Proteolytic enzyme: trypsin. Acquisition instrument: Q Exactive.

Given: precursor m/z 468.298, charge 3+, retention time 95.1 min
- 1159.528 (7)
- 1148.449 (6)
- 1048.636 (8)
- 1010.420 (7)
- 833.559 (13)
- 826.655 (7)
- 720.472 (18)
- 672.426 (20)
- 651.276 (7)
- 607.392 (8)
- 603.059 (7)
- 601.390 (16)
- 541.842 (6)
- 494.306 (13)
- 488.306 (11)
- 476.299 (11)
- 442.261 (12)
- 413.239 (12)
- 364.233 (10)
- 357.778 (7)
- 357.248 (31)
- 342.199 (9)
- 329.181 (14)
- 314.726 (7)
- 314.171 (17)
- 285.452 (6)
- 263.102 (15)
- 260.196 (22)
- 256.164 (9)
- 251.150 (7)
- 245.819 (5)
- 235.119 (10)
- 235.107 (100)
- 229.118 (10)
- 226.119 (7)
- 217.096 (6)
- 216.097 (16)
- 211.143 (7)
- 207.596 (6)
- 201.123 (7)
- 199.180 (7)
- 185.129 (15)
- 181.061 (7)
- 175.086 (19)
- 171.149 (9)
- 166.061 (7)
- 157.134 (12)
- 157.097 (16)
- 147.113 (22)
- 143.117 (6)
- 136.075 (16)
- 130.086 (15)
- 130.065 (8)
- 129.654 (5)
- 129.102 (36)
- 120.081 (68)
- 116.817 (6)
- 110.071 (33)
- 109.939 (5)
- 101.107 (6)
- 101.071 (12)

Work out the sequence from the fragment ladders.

The precursor ion (m/z 468.298, charge 3+) has a neutral mass of 1401.872 Da.

Reading the y ions from the C-terminus, with water plus a proton (19.018) as the start:
y1 147.113: +128.095 = K
y2 260.196: +113.083 = L/I
y3 357.248: +97.052 = P
y4 494.306: +137.058 = H
y5 607.392: +113.086 = L/I
y6 720.472: +113.080 = L/I
y7 833.559: +113.087 = L/I
y9 1048.636: +215.077 = possibly N + T, or Q + S
How far from the last y ion to MH+? 354.24 = a gap of unknown composition

b series (read from the N-terminus; start 1.007, a proton):
b? 157.097: +156.090 = possibly R, or G + V
b? 256.164: +99.067 = V
b? 442.261: +186.097 = possibly W, or S + V

Between the cleavages of b 256.164 and y 1048.636, by the precursor mass: 99.09 = V
Between the cleavages of b 442.261 and y 1048.636, by the precursor mass: 87.01 = S
Between the cleavages of b 442.261 and y 833.559, by the precursor mass: 128.07 = Q

Putting the steps together: (156.090 Da)VVSQLLLHPLK. This is not a full sequence. Read L as L or I.

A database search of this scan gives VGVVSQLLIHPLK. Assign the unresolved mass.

156.090 Da is VG, whose residues add up to 156.090.
Whole peptide: calculated 1401.871 Da, measured 1401.872.

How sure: very strong, 99%
Peak annotations: 101.071 = imm Q, 101.107 = imm K, 110.071 = imm H, 129.102 = a2, 130.086 = y1-NH3, 147.113 = y1, 157.097 = b2, 256.164 = b3, 260.196 = y2, 329.181 = int. SQL, 357.248 = y3, 364.233 = int. LIH, 442.261 = b5, 476.299 = y4-H2O, 494.306 = y4, 607.392 = y5, 720.472 = y6, 833.559 = y7, 1048.636 = y9